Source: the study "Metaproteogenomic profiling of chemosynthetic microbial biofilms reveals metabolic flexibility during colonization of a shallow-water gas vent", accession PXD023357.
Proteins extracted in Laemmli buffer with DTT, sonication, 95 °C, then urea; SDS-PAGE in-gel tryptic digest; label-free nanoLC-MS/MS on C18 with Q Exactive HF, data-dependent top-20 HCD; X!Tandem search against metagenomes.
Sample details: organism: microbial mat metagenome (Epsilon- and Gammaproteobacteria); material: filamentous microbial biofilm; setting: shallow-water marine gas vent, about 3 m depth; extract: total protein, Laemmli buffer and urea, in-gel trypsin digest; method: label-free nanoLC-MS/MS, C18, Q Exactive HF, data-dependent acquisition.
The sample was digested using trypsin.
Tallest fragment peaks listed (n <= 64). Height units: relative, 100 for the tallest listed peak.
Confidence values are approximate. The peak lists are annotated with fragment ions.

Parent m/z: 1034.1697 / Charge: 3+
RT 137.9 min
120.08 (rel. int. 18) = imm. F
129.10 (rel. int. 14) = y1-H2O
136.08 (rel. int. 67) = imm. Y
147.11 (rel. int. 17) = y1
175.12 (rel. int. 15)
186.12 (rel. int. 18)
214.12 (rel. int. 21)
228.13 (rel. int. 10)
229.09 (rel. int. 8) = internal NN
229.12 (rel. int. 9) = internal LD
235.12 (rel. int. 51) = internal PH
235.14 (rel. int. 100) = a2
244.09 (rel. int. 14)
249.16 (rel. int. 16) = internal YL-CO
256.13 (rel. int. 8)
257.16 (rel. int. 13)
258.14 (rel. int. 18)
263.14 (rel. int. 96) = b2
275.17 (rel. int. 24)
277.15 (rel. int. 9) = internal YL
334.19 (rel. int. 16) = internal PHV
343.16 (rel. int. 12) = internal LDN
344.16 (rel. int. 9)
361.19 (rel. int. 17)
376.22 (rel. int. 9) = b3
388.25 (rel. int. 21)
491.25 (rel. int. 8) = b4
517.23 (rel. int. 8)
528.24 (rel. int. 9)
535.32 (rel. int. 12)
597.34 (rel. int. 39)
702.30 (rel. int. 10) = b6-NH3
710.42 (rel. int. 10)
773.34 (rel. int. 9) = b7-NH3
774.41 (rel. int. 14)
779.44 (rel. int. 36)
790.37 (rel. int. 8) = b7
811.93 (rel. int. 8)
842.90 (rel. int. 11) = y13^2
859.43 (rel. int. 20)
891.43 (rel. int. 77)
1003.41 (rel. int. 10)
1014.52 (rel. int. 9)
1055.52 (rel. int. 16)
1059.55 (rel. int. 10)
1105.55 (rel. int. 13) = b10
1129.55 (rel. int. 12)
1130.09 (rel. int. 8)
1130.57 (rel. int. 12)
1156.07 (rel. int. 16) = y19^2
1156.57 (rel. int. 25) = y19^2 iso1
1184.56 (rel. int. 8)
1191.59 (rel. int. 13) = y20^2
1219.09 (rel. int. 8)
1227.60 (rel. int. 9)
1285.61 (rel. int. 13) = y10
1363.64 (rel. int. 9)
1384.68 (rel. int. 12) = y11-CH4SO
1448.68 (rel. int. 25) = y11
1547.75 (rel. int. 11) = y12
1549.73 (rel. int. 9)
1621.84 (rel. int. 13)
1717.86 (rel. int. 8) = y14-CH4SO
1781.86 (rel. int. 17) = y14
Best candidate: VYLDNNATTIVDPHVYDEM(ox)EPFFVKK
Assignment confidence: 98%
Next best: none in contention
Modified residues: oxidation on M19
Chemical formula: C142H210N32O44S
Calculated monoisotopic mass: 3099.4899 Da
Precursor mass error: -0.9 ppm
Explained intensity: 54%
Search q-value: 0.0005